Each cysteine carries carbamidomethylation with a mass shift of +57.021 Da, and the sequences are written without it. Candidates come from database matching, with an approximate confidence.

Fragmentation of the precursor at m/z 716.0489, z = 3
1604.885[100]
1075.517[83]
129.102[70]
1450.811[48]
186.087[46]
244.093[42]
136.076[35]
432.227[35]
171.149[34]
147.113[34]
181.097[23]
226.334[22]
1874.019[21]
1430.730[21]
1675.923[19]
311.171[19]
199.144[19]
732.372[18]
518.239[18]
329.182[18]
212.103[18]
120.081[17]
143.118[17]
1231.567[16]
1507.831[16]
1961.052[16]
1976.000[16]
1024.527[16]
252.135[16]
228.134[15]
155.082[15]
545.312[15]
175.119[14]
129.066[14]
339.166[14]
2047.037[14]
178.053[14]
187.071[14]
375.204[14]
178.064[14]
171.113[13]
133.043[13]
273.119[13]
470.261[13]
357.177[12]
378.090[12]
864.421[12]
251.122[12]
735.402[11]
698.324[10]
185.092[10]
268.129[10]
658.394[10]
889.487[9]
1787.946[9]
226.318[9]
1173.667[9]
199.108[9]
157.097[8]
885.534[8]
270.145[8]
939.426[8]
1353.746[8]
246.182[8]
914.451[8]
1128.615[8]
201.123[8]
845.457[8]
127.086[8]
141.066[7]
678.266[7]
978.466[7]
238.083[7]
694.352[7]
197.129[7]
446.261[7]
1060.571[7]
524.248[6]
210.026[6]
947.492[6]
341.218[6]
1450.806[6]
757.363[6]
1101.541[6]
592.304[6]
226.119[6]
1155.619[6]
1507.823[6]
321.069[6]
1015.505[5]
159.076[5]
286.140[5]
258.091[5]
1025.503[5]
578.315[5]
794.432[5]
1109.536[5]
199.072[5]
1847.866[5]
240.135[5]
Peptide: GQSPTAPGPPKDQGAVLLGPMK
Confidence: 99%
Calculated mass: 2145.1252 Da
Mass error: -0.2 ppm
Share of listed intensity explained: 38%
Measured neutral mass: 2145.125 Da
Residues whose order the peaks leave open: G1-Q2, P4-T5, P10-K11, D12-V16, P20-M21
Interpreted peaks:
129.10 → y1-H2O
147.11 → y1
186.09 → b2
226.12 → APG internal
228.13 → GAV internal
252.14 → PGP internal
268.13 → SPT-H2O internal
270.15 → PTA internal
273.12 → b3
286.14 → SPT internal
341.22 → GAVL internal
357.18 → SPTA internal
375.20 → y3
432.23 → y4
524.25 → b6-H2O
545.31 → y5
658.39 → y6
794.43 → y16-NH3(2+)
1128.62 → y11
1353.75 → y13
1450.81 → y14
1507.83 → y15
1604.89 → y16
1675.92 → y17
1874.02 → y19
1961.05 → y20

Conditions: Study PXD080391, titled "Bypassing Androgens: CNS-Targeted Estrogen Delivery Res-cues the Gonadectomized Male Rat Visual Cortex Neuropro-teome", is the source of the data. The sample was sourced from Rattus norvegicus. The sample: strain: Brown Norway; material: visual cortex. Enzymatic digestion was performed using trypsin. Instrument used: Orbitrap Exploris 480.